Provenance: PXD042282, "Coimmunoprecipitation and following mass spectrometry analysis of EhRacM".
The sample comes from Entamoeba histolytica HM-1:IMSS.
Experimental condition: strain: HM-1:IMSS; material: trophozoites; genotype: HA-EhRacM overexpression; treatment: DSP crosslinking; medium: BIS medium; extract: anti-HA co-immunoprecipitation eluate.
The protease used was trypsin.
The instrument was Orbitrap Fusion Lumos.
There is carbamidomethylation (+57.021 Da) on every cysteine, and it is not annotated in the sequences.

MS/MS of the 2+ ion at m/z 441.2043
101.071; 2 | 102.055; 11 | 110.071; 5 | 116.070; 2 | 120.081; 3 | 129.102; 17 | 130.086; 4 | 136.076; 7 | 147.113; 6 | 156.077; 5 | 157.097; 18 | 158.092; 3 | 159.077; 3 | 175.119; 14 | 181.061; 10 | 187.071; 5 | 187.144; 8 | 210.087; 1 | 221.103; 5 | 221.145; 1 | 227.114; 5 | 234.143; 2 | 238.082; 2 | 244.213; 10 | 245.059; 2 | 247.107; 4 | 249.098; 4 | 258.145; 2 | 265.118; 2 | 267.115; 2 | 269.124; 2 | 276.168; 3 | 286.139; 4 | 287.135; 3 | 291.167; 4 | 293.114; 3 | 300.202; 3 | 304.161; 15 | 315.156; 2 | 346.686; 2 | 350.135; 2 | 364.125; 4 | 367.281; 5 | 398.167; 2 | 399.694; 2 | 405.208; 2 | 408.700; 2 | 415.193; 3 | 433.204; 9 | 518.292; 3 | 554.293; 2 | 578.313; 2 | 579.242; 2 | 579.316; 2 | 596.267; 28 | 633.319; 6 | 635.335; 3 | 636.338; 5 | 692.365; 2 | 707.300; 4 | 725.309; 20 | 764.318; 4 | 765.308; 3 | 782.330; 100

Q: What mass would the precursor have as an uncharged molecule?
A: The calculation (m/z − 1.00728) × 2 returns 880.394 Da.

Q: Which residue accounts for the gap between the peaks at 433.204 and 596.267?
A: The separation is 163.063, consistent with tyrosine (Y) at residue mass 163.063.

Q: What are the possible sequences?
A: VGEYEER 99%

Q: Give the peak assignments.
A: 102.055 -> imm E | 129.102 -> a2 | 136.076 -> imm Y | 157.097 -> b2 | 158.092 -> y1-NH3 | 159.077 -> internal GE-CO | 175.119 -> y1 | 187.071 -> internal GE | 258.145 -> a3 | 265.118 -> internal EY-CO | 286.139 -> b3 | 287.135 -> y2-NH3 | 293.114 -> internal EY | 304.161 -> y2 | 350.135 -> internal GEY | 415.193 -> y3-H2O | 433.204 -> y3 | 579.242 -> y4-NH3 | 596.267 -> y4 | 725.309 -> y5 | 764.318 -> y6-H2O | 765.308 -> y6-NH3 | 782.330 -> y6

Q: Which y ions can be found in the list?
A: y1, y2, y3, y4, y5 and y6.

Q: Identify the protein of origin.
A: Uncharacterized protein (EHI_095200, C4M4T2), residues 292 to 298.

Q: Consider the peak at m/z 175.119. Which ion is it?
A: m/z 175.119 is assigned as y1, that is, the last residue (R), charge 1+.

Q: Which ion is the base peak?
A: m/z 782.330 = y6; the last 6 residues (GEYEER), charge 1+.